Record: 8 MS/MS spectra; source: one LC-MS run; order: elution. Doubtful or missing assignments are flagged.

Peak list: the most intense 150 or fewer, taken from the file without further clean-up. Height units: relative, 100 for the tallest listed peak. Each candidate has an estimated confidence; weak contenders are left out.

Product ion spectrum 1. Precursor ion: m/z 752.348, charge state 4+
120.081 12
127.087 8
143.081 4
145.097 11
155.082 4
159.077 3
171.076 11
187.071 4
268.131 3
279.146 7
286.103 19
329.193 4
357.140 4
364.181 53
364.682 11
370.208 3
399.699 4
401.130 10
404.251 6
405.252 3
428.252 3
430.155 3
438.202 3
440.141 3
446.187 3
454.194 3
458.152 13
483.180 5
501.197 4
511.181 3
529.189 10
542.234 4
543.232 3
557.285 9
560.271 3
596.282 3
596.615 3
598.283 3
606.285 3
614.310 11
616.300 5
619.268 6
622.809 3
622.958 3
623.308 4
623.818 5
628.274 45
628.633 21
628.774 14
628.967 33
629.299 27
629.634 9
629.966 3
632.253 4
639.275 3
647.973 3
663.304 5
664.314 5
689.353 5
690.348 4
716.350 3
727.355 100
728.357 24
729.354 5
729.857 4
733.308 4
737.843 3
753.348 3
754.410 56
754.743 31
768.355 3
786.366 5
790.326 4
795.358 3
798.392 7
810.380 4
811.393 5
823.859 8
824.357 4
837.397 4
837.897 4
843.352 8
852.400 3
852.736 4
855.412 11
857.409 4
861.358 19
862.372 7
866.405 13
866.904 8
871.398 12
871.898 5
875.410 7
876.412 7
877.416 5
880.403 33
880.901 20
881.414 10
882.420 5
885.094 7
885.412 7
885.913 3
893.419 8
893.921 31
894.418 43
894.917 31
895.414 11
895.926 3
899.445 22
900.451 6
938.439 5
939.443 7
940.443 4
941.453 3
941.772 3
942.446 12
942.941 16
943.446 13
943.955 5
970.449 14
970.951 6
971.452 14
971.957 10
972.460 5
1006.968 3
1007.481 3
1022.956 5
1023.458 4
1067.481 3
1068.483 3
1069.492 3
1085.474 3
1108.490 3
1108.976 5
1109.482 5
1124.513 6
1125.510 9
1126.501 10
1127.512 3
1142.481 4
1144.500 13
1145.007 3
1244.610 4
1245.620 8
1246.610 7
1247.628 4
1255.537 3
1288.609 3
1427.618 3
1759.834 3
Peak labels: 404.251 (y4) | 689.353 (y7 +P[Oxidation]GD) | 875.410 (y9 +GE) | 438.202 (y9++) | 1244.610 (y13) | 622.809 (y13++) | 893.419 (y19++) | 970.449 (y21++ +GP) | 187.071 (b2 +GE) | 357.140 (b4 +P[Oxidation]G) | 454.194 (b5 +P) | 1067.481 (b12) | 1124.513 (b13 +G) | 857.409 (y9-H2O) | 557.285 (y12-H2O++) | 159.077 (a2) | 120.081 (F immonium) | 405.252 (y4 13C) | 623.308 (y13++ 13C) | 876.412 (y9 13C) | 877.416 (y9 13C2) | 970.951 (y21++ 13C) | 971.452 (y21++ 13C2) | 971.957 (y21++ 13C3) | 1068.483 (b12 13C) | 1069.492 (b12 13C2)
Peptide candidates:
- GEP[Oxidation]GPP[Oxidation]GPAGFAGPP[Oxidation]GADGQP[Oxidation]GAKGEP[Oxidation]GDTGVK - outside chance

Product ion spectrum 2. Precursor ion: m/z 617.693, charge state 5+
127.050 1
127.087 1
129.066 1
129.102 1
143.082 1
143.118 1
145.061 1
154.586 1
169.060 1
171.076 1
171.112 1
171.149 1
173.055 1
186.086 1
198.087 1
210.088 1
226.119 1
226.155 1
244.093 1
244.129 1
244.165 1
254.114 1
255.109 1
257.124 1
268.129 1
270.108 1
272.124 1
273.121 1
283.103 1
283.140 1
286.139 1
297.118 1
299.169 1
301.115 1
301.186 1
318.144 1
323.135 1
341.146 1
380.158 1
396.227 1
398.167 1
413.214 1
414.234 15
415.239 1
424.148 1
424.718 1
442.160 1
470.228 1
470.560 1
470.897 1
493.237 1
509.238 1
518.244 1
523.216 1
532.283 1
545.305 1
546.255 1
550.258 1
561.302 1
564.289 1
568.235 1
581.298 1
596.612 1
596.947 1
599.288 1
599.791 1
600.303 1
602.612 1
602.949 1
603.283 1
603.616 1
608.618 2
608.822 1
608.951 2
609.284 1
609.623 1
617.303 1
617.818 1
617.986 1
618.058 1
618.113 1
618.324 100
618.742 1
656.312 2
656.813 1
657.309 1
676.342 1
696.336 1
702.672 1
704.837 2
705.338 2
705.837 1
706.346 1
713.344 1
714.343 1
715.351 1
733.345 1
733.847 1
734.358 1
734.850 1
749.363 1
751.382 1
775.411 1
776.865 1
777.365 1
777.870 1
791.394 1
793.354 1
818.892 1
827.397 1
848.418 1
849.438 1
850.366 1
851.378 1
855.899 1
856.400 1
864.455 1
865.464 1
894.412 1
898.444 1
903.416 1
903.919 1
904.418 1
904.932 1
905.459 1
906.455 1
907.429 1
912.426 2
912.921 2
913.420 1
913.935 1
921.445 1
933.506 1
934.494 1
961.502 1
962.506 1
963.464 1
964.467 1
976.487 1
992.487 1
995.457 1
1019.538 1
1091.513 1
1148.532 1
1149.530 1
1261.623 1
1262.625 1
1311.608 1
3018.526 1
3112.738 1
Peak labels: 244.165 (y2 +PK) | 301.186 (y3 +G) | 414.234 (y4 +P[Oxidation]) | 600.303 (y6 +GE) | 713.344 (y7 +P[Oxidation]) | 1311.608 (y13) | 656.312 (y13++) | 704.837 (y14++ +P) | 470.228 (y14+++) | 733.345 (y15++ +G) | 776.865 (y16++ +S) | 518.244 (y16+++) | 827.397 (y17++ +T) | 855.899 (y18++ +G) | 912.426 (y19++ +P[Oxidation]) | 608.618 (y19+++) | 173.055 (b2 +GD) | 244.093 (b3 +A) | 301.115 (b4 +G) | 398.167 (b5 +P) | 568.235 (b7 +P[Oxidation]G) | 793.354 (b9 +PQ) | 850.366 (b10 +G) | 963.464 (b11 +L) | 1091.513 (b12 +Q) | 1148.532 (b13 +G) | 1261.623 (b14 +I) | 129.102 (y1-H2O) | 226.155 (y2-H2O) | 903.416 (y19-H2O++) | 283.103 (b4-H2O) | 380.158 (b5-H2O) | 145.061 (a2) | 273.121 (a4) | 129.066 (int. AG) | 143.082 (int. P[Oxidation]G-CO) | 143.118 (int. GL-CO) | 171.076 (int. P[Oxidation]G) | 171.112 (int. GL) | 186.086 (int. QG) | 226.119 (int. PQ) | 254.114 (int. P[Oxidation]GT-H2O) | 268.129 (int. GPP[Oxidation]) | 272.124 (int. P[Oxidation]GT) | 283.140 (int. GPQ) | 299.169 (int. QGL) | 341.146 (int. DAGP) | 413.214 (int. NGKP[Oxidation]) | 493.237 (int. PP[Oxidation]GPQ) | 550.258 (int. PP[Oxidation]GPQG) | 415.239 (y4 13C) | 470.560 (y14+++ 13C) | 470.897 (y14+++ 13C2) | 608.951 (y19+++ 13C) | 609.284 (y19+++ 13C2) | 609.623 (y19+++ 13C3) | 656.813 (y13++ 13C) | 657.309 (y13++ 13C2) | 705.338 (y14++ 13C) | 705.837 (y14++ 13C2) | 714.343 (y7 13C) | 715.351 (y7 13C2) | 733.847 (y15++ 13C) | 777.365 (y16++ 13C) | 777.870 (y16++ 13C2) | 856.400 (y18++ 13C) | 903.919 (y19-H2O++ 13C) | 904.418 (y19-H2O++ 13C2) | 912.921 (y19++ 13C) | 913.420 (y19++ 13C2) | 964.467 (b11 13C) | 1149.530 (b13 13C) | 1262.625 (b14 13C)
Peptide candidates:
- GDAGPP[Oxidation]GPQGLQGIP[Oxidation]GTSGPP[Oxidation]GENGKP[Oxidation]GEP[Oxidation]GPK - favoured

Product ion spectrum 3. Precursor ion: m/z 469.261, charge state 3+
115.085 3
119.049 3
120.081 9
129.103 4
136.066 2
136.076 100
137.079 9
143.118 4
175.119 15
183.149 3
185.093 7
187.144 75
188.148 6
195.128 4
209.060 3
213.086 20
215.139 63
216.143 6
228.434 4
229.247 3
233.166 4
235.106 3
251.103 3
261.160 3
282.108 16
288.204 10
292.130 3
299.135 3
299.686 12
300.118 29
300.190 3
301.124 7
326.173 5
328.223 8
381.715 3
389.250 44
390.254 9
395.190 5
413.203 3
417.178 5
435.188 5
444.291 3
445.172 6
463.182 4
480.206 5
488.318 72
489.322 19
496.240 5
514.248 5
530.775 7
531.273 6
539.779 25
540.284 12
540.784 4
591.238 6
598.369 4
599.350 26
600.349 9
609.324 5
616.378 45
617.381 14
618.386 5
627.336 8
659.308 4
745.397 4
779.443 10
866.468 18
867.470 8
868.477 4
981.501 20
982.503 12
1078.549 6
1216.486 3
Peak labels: 175.119 (y1 +R) | 288.204 (y2 +L) | 389.250 (y3 +T) | 195.128 (y3++) | 488.318 (y4 +V) | 616.378 (y5 +Q) | 779.443 (y6 +Y) | 866.468 (y7 +S) | 981.501 (y8 +D) | 1078.549 (y9 +P) | 539.779 (y9++) | 215.139 (b2 +TL) | 328.223 (b3 +I) | 627.336 (b6 +PDS) | 598.369 (y5-H2O) | 599.350 (y5-NH3) | 299.686 (y5-H2O++) | 381.715 (y6-NH3++) | 530.775 (y9-H2O++) | 609.324 (b6-H2O) | 187.144 (a2) | 185.093 (int. PD-CO) | 213.086 (int. PD) | 251.103 (int. SY) | 282.108 (int. PDS-H2O) | 292.130 (int. YQ) | 300.118 (int. PDS) | 326.173 (int. IPD) | 413.203 (int. IPDS) | 463.182 (int. PDSY) | 591.238 (int. PDSYQ) | 136.076 (Y immonium) | 137.079 (Y immonium 13C) | 188.148 (a2 13C) | 216.143 (b2 13C) | 300.190 (y5-H2O++ 13C) | 301.124 (int. PDS 13C) | 390.254 (y3 13C) | 489.322 (y4 13C) | 531.273 (y9-H2O++ 13C) | 540.284 (y9++ 13C) | 540.784 (y9++ 13C2) | 600.349 (y5-NH3 13C) | 617.381 (y5 13C) | 618.386 (y5 13C2) | 867.470 (y7 13C) | 868.477 (y7 13C2) | 982.503 (y8 13C)
Peptide candidates:
- TLIPDSYQVTLR - secure
Explained intensity: 89%
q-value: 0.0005

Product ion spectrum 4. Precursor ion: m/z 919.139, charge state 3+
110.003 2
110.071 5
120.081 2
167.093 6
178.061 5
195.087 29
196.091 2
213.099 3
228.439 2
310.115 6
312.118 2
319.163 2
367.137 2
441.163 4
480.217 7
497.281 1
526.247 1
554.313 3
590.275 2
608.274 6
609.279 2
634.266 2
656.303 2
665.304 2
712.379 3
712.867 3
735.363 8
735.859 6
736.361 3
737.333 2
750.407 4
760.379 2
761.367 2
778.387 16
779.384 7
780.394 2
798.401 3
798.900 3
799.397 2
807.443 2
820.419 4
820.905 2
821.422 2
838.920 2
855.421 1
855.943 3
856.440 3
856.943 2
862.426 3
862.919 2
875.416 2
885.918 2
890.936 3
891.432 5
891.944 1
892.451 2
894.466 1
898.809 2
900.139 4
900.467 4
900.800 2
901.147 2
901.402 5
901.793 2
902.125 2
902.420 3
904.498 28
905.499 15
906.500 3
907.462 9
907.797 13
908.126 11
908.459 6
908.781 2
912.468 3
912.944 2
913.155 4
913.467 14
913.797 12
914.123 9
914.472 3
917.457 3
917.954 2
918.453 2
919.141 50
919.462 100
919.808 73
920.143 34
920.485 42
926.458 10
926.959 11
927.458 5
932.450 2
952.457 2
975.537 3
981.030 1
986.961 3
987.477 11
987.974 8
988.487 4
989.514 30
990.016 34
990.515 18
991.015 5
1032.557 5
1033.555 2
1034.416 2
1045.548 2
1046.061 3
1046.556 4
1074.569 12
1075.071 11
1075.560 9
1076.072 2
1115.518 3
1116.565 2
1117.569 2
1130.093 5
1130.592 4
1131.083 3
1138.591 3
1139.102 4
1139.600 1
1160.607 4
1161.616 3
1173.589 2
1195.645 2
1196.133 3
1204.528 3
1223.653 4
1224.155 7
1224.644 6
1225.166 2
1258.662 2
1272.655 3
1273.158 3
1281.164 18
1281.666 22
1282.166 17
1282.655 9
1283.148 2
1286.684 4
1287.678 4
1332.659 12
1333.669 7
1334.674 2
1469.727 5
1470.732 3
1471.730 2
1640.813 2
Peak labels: 497.281 (y5) | 554.313 (y6 +G) | 807.443 (y9 +GPV) | 904.498 (y10 +P) | 975.537 (y11 +A) | 1032.557 (y12 +G) | 1160.607 (y13 +Q) | 1332.659 (y15 +GD) | 1469.727 (y16 +H) | 735.363 (y16++) | 820.419 (y18++ +GL) | 855.943 (y19++ +A) | 912.468 (y20++ +L) | 989.514 (y22++ +PG) | 1074.569 (y24++ +GL) | 1138.591 (y25++ +Q) | 1223.653 (y27++ +GL) | 1281.164 (y28++ +N[Deamidated]) | 195.087 (b2 +GH) | 310.115 (b3 +N[Deamidated]) | 367.137 (b4 +G) | 480.217 (b5 +L) | 608.274 (b6 +Q) | 665.304 (b7 +G) | 778.387 (b8 +L) | 932.450 (b10 +PG) | 1045.548 (b11 +L) | 1116.565 (b12 +A) | 1173.589 (b13 +G) | 1286.684 (b14 +L) | 712.379 (b15++ +H) | 798.401 (b17++ +GD) | 862.426 (b18++ +Q) | 890.936 (b19++ +G) | 926.458 (b20++ +A) | 1130.093 (y25-NH3++) | 1272.655 (y28-NH3++) | 590.275 (b6-H2O) | 760.379 (b8-H2O) | 761.367 (b8-NH3) | 917.457 (b20-H2O++) | 167.093 (a2) | 913.467 (p-NH3+++) | 919.141 (p+++) | 110.071 (H immonium) | 196.091 (b2 13C) | 609.279 (b6 13C) | 735.859 (y16++ 13C) | 736.361 (y16++ 13C2) | 779.384 (b8 13C) | 780.394 (b8 13C2) | 798.900 (b17++ 13C) | 799.397 (b17++ 13C2) | 856.440 (y19++ 13C) | 856.943 (y19++ 13C2) | 891.432 (b19++ 13C) | 905.499 (y10 13C) | 906.500 (y10 13C2) | 913.797 (p-NH3+++ 13C) | 914.123 (p-NH3+++ 13C2) | 917.954 (b20-H2O++ 13C) | 918.453 (b20-H2O++ 13C2) | 926.959 (b20++ 13C) | 927.458 (b20++ 13C2) | 990.016 (y22++ 13C) | 990.515 (y22++ 13C2) | 991.015 (y22++ 13C3) | 1033.555 (y12 13C) | 1075.071 (y24++ 13C) | 1117.569 (b12 13C) | 1130.592 (y25-NH3++ 13C) | 1139.102 (y25++ 13C) | 1139.600 (y25++ 13C2) | 1161.616 (y13 13C) | 1224.155 (y27++ 13C) | 1273.158 (y28-NH3++ 13C) | 1281.666 (y28++ 13C) | 1282.166 (y28++ 13C2) | 1287.678 (b14 13C) | 1333.669 (y15 13C) | 1334.674 (y15 13C2) | 1470.732 (y16 13C) | 1471.730 (y16 13C2)
Peptide candidates:
- GHN[Deamidated]GLQGLPGLAGLHGDQGAPGPVGPAGPR - secure
Explained intensity: 56%
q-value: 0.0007

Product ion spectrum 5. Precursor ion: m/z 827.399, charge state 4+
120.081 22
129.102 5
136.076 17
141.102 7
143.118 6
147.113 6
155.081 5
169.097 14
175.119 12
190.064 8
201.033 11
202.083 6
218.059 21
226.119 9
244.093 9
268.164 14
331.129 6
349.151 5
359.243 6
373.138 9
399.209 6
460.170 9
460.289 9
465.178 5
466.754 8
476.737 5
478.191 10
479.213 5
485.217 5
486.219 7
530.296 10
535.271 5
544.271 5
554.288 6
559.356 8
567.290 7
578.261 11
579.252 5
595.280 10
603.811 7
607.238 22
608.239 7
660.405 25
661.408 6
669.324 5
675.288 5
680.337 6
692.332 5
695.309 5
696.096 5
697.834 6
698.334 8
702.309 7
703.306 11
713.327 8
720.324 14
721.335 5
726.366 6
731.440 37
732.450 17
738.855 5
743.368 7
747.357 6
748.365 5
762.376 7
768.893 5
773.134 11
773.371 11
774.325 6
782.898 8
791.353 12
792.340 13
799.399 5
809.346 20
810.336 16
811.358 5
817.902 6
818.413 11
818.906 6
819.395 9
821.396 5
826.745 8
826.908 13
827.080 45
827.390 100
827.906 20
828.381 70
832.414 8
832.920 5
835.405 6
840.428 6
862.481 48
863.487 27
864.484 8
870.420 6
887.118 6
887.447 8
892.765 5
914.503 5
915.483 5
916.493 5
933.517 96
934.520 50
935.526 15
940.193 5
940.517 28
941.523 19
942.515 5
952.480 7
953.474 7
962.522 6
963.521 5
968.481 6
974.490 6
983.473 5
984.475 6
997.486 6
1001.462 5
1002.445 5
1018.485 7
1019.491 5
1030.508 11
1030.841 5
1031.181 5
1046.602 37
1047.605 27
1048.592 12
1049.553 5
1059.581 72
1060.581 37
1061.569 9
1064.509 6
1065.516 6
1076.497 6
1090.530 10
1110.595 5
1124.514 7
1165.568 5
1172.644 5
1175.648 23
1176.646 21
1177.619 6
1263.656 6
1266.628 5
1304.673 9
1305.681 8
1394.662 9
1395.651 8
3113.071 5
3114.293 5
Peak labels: 147.113 (y1 +K) | 535.271 (y5) | 698.334 (y6 +Y) | 835.405 (y7 +H) | 1064.509 (y9 +TQ) | 1165.568 (y10 +T) | 669.324 (y12++ +AT) | 1394.662 (y13 +G) | 697.834 (y13++) | 747.357 (y14++ +V) | 832.414 (y16++ +GI) | 974.490 (y27+++) | 1030.508 (y29+++ +PA) | 773.134 (y29++++) | 218.059 (b2 +GC[Carbamidomethyl]) | 485.217 (b5 +PAV) | 870.420 (b25+++) | 129.102 (y1-H2O) | 680.337 (y6-H2O) | 738.855 (y14-NH3++) | 1090.530 (y21-NH3++) | 190.064 (a2) | 136.076 (Y immonium) | 832.920 (y16++ 13C) | 1030.841 (y29+++ 13C) | 1031.181 (y29+++ 13C2) | 1065.516 (y9 13C)
Peptide candidates:
- GC[Carbamidomethyl]PAVM[Oxidation]P[Oxidation]IDHVYGTLGIVGATTTQHYSDVSK - outside chance

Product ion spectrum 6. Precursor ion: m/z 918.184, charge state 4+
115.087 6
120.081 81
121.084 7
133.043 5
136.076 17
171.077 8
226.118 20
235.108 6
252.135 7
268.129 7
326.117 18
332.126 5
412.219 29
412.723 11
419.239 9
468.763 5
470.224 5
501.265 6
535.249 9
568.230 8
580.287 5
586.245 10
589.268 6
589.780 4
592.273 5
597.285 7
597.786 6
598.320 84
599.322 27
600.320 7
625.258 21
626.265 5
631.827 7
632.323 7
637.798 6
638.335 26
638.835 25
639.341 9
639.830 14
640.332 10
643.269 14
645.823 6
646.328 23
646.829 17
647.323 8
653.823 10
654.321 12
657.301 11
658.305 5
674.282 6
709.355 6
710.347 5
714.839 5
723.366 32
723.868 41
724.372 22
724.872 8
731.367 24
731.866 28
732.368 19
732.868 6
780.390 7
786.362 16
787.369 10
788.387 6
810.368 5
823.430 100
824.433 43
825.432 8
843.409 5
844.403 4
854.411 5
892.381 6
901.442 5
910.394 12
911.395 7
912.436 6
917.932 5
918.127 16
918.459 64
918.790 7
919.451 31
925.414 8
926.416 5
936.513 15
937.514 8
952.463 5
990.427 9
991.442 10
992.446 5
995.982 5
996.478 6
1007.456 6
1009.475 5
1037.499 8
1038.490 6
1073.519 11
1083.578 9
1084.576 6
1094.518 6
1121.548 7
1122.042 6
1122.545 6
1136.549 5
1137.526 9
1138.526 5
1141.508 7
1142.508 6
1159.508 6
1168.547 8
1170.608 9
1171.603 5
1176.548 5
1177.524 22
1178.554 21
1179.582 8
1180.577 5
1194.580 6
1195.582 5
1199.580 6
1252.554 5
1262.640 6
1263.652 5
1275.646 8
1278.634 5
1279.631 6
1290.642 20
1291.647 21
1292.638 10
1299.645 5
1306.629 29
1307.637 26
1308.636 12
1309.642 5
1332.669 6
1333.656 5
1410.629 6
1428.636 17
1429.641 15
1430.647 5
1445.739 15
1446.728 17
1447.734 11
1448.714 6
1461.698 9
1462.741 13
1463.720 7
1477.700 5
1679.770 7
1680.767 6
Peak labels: 501.265 (y4) | 598.320 (y5 +P) | 823.430 (y7 +PQ) | 412.219 (y7++) | 936.513 (y8 +L) | 468.763 (y8++) | 1083.578 (y9 +F) | 1170.608 (y10 +S) | 995.982 (y18++) | 1121.548 (y21++ +PPG) | 586.245 (b7) | 643.269 (b8 +G) | 910.394 (b11 +PP[Oxidation]G) | 1007.456 (b12 +P) | 1177.524 (b14 +P[Oxidation]G) | 1428.636 (b17 +PPG) | 1679.770 (b20 +PPG) | 709.355 (y6-NH3) | 568.230 (b7-H2O) | 625.258 (b8-H2O) | 892.381 (b11-H2O) | 1159.508 (b14-H2O) | 1410.629 (b17-H2O) | 226.118 (int. GPA) | 252.135 (int. GPP) | 268.129 (int. GPP[Oxidation]) | 535.249 (int. PP[Oxidation]GPP[Oxidation]G) | 120.081 (F immonium) | 136.076 (Y immonium) | 121.084 (F immonium 13C) | 412.723 (y7++ 13C) | 599.322 (y5 13C) | 626.265 (b8-H2O 13C) | 824.433 (y7 13C) | 825.432 (y7 13C2) | 911.395 (b11 13C) | 937.514 (y8 13C) | 996.478 (y18++ 13C) | 1084.576 (y9 13C) | 1122.042 (y21++ 13C) | 1122.545 (y21++ 13C2) | 1171.603 (y10 13C) | 1429.641 (b17 13C) | 1430.647 (b17 13C2) | 1680.767 (b20 13C)
Peptide candidates:
- TGDSGPAGPP[Oxidation]GPP[Oxidation]GPPGPPGPPSGGYDFSFLPQPPQEK - outside chance

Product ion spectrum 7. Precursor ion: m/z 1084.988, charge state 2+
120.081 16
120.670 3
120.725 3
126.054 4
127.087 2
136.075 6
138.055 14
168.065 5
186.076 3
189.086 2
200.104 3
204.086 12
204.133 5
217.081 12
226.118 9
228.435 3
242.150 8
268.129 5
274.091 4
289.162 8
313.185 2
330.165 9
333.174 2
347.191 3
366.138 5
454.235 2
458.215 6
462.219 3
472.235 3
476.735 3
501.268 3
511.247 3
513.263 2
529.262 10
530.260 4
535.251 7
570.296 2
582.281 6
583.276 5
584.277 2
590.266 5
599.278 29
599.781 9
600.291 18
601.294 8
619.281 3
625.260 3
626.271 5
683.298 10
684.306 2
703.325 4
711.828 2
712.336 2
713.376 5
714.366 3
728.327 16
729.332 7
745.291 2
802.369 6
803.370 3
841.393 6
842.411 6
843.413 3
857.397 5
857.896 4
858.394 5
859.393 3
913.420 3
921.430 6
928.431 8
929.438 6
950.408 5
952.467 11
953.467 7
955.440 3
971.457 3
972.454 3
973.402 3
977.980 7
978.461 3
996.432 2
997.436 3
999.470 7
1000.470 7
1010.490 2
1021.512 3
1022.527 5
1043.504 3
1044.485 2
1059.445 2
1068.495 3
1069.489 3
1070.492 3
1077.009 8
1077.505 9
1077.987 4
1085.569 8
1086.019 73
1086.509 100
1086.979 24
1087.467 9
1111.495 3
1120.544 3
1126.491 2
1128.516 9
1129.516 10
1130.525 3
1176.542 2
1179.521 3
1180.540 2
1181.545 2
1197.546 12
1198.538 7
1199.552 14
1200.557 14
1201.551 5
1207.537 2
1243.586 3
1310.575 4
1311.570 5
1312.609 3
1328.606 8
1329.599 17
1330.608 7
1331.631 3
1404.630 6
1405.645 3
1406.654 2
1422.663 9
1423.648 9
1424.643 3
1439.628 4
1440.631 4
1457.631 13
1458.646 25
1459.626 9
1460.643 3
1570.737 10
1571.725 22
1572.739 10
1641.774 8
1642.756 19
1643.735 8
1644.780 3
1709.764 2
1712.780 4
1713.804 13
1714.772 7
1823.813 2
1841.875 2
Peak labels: nothing assigned
Peptide candidates: unidentified

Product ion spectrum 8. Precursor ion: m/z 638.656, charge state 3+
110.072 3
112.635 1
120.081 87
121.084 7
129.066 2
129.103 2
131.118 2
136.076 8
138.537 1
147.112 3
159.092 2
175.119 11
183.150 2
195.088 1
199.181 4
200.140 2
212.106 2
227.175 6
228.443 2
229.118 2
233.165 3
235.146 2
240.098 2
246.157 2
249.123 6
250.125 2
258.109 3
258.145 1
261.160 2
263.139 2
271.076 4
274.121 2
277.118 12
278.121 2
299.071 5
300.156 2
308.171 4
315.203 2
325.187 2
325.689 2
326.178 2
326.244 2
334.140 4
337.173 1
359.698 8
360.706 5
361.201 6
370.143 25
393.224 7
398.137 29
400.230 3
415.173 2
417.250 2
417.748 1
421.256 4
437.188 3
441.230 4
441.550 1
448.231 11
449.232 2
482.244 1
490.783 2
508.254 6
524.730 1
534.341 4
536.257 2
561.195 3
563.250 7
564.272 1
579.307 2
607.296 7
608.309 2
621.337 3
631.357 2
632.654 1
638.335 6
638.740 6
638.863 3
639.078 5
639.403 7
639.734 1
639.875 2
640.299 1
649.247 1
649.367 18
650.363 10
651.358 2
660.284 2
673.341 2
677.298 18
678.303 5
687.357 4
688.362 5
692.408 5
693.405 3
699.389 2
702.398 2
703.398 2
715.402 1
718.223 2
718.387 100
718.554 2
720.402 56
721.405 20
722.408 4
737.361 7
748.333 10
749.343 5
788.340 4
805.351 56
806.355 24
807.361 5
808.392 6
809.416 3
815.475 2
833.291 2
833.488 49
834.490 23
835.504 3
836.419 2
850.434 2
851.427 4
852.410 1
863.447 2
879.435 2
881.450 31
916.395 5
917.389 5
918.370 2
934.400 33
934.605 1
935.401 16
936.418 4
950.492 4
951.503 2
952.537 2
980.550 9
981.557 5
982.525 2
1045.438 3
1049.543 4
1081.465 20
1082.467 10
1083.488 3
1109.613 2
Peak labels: 175.119 (y1 +R) | 361.201 (y2 +W) | 448.231 (y3 +S) | 563.250 (y4 +D) | 677.298 (y5 +N) | 748.333 (y6 +A) | 805.351 (y7 +G) | 934.400 (y8 +E) | 1081.465 (y9 +F) | 195.088 (b2 +HG) | 308.171 (b3 +I) | 421.256 (b4 +L) | 534.341 (b5 +L) | 649.367 (b6 +D) | 325.187 (b6++) | 720.402 (b7 +A) | 833.488 (b8 +L) | 417.250 (b8++) | 980.550 (b9 +F) | 490.783 (b9++) | 1109.613 (b10 +E) | 788.340 (y7-NH3) | 916.395 (y8-H2O) | 851.427 (y15-H2O++) | 631.357 (b6-H2O) | 702.398 (b7-H2O) | 815.475 (b8-H2O) | 692.408 (a7) | 632.654 (p-H2O+++) | 129.066 (int. GA) | 199.181 (int. IL-CO) | 227.175 (int. IL) | 229.118 (int. LD) | 233.165 (int. LF-CO) | 240.098 (int. EGA-H2O) | 249.123 (int. FE-CO) | 258.109 (int. EGA) | 261.160 (int. LF) | 274.121 (int. SW) | 277.118 (int. FE) | 300.156 (int. LDA) | 334.140 (int. FEG) | 110.072 (H immonium) | 120.081 (F immonium) | 159.092 (W immonium) | 121.084 (F immonium 13C) | 250.125 (int. FE-CO 13C) | 278.121 (int. FE 13C) | 325.689 (b6++ 13C) | 417.748 (b8++ 13C) | 449.232 (y3 13C) | 678.303 (y5 13C) | 693.405 (a7 13C) | 721.405 (b7 13C) | 722.408 (b7 13C2) | 749.343 (y6 13C) | 806.355 (y7 13C) | 807.361 (y7 13C2) | 834.490 (b8 13C) | 935.401 (y8 13C) | 981.557 (b9 13C) | 1082.467 (y9 13C)
Peptide candidates:
- HGILLDALFEGANDSWR - secure
Explained intensity: 60%
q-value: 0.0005

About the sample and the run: The sample was prepared from Rattus norvegicus. Recorded for this sample: material: decellularized polycaprolactone fiber reinforced biotube. Digestion protease: trypsin. Which instrument and fragmentation? Orbitrap Fusion and HCD.